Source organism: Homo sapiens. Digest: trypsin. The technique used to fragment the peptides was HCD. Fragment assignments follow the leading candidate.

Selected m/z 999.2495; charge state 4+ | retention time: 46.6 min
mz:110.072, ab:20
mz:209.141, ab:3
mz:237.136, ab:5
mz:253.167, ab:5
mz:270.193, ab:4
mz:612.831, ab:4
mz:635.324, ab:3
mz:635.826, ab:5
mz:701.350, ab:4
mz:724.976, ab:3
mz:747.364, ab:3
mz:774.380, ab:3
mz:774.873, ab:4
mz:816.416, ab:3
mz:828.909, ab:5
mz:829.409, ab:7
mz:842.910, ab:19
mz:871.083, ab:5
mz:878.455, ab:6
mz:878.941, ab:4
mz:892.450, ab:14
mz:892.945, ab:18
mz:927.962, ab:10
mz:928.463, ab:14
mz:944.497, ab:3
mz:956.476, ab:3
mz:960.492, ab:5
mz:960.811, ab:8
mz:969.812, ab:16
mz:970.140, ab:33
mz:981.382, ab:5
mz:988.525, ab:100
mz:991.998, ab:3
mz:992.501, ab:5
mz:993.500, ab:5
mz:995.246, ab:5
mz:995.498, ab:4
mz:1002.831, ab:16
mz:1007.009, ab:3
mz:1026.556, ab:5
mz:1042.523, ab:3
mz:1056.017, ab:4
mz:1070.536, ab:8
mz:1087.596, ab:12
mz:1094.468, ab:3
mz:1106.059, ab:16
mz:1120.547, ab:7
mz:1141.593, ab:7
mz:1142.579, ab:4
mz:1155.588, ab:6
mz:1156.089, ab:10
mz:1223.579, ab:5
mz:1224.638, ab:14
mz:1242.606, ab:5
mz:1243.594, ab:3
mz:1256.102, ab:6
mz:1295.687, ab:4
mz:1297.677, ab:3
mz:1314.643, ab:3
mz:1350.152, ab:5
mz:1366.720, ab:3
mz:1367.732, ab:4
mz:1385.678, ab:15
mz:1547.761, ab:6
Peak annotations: imm. H = 110.072; internal-HV-CO = 209.141; internal-HV = 237.136; b2-NH3 = 253.167; b2 = 270.193; y11^2 = 612.831; b10^2 = 635.324; b10^2 13C = 635.826; b19^3 = 747.364; b12^2 = 774.380; y24^3 = 816.416; b13^2 = 842.910; b14^2 = 892.450; b14^2 13C = 892.945; b15^2 = 927.962; b15^2 13C = 928.463; b16^2 = 956.476; b26^3 = 969.812; b26^3 13C = 970.140; y9 = 988.525; b17^2 = 991.998; b17^2 13C = 992.501; b27^3 = 1002.831; b8 = 1026.556; b18^2 = 1056.017; y21^2 = 1070.536; y10 = 1087.596; y22^2 = 1106.059; b19^2 = 1120.547; b9 = 1141.593; y23^2 = 1155.588; y23^2 13C = 1156.089; y11 = 1224.638; b22-H2O^2 = 1256.102; y12 = 1295.687; b23^2 = 1314.643; b24^2 = 1350.152; y13 = 1366.720; y13 13C = 1367.732; b25^2 = 1385.678; b12 = 1547.761
Top hit: IRPHIFFDDQMFHVAGAQEMGTVAAHVPYGVAQTPR
ID confidence: strong
Chemical formula: C180H269N51O49S2
Precursor mass error: +3.1 ppm
Intensity explained: 81%
Taxon: Homo sapiens
Observed mass: 3992.969 Da
Order not fixed by the main ion series: I1-R2, P3-D8, M11-F12, M20-V23, P28-R36